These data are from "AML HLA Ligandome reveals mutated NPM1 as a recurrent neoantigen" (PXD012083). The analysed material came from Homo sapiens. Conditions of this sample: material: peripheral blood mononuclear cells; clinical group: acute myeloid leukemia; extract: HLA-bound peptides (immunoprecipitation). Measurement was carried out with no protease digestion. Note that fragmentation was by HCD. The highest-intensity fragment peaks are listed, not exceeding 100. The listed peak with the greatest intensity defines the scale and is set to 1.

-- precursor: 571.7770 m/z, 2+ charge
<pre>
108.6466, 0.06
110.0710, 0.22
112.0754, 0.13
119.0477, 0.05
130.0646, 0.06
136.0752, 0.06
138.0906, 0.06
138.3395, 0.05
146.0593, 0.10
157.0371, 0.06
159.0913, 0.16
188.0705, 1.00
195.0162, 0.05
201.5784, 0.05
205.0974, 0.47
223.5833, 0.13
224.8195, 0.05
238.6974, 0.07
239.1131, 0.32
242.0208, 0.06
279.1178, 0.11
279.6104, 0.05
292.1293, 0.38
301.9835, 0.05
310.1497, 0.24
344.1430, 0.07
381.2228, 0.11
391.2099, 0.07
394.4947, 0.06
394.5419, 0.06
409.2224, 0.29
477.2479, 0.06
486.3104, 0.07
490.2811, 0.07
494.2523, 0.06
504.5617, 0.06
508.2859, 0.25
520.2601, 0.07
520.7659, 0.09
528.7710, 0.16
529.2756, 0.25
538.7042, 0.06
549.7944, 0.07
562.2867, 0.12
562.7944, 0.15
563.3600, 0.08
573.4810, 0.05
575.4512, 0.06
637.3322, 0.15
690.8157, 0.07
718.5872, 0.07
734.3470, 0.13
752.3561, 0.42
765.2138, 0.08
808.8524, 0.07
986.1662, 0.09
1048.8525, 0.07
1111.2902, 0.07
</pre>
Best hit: HTAVVEDVSW (99%)
Mods: none; Calculated monoisotopic mass: 1141.5404 Da; Precursor mass error: -0.8 ppm; Backbone bonds with an ion: 8 of 9; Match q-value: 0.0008; From protein: Histone-binding protein RBBP4 (RBBP4, Q09028); Residues: 226-235; Protein's organism: Homo sapiens; Order taken from the database: H1-T2
Peaks accounted for:
110.0710 → imm. H
159.0913 → imm. W
205.0974 → y1+
239.1131 → b2+
292.1293 → y2+
310.1497 → b3+
344.1430 → internal VED
381.2228 → a4+
391.2099 → b4-H2O+
409.2224 → b4+
490.2811 → b5-H2O+
508.2859 → b5+
637.3322 → b6+
734.3470 → y6+
752.3561 → b7+